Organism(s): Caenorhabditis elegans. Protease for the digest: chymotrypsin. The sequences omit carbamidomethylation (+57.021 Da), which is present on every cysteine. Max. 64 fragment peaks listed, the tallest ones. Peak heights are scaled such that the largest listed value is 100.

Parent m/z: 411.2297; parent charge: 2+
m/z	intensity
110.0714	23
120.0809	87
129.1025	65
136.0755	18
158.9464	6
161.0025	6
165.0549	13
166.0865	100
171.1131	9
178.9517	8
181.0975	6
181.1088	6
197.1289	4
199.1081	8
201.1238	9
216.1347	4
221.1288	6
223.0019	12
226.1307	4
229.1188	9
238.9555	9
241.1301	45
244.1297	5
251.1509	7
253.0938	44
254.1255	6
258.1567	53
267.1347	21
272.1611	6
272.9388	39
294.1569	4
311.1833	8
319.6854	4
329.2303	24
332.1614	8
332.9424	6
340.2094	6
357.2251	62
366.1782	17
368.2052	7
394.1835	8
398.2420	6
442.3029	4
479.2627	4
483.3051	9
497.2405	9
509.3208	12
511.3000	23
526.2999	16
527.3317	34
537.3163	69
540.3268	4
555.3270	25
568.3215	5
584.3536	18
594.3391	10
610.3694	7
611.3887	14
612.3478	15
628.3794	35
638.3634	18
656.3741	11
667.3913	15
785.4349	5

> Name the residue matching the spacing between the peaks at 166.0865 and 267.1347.
The separation is 101.0482, consistent with threonine (T) at residue mass 101.0477.

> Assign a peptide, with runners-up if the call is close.
TRVPTTF
Reliability: 95%

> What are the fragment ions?
Imm-F	120.08
y1	166.09
int. PT-CO	171.11
int. PT-H2O	181.10
int. VP	197.13
int. PT	199.11
b2-NH3	241.13
b2	258.16
y2	267.13
b6-H2O²⁺	319.69
a3	329.23
b3	357.23
a5	527.33
b5-H2O	537.32
b5	555.33
a6	628.38
b6-H2O	638.36
b6	656.37

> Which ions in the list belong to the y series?
y1 and y2.

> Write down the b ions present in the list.
b2, b3, b5 and b6.

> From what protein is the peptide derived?
JmjC domain-containing protein (C27F2.9, Q95QU1), residues 101 to 107.

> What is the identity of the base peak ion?
The annotation at m/z 166.0865 is y1, which stands for the last residue (F), charge 1+.